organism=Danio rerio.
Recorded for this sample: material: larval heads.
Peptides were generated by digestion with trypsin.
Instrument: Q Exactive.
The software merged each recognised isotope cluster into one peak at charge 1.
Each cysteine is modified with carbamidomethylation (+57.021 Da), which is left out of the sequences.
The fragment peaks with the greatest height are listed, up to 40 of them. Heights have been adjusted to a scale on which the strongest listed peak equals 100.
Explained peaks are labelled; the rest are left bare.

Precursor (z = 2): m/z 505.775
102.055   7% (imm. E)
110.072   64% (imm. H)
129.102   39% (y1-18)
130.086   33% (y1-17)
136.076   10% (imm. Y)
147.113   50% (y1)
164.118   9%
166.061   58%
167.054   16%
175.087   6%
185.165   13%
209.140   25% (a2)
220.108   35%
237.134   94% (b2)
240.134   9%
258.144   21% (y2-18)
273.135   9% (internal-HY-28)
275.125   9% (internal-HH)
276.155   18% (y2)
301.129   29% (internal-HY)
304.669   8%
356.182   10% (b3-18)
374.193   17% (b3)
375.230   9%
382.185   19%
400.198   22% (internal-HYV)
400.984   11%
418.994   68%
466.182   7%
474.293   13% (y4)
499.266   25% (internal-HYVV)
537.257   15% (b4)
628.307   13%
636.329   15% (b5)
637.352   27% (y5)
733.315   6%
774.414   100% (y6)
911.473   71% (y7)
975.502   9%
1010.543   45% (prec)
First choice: VHHYVVEK
Reliability: secure
Mods: none
Share of listed intensity explained: 72%
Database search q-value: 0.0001
From protein: Titin isoform X1 (ttn.1, A0AC58GHJ4)
Observed mass: 1009.535 Da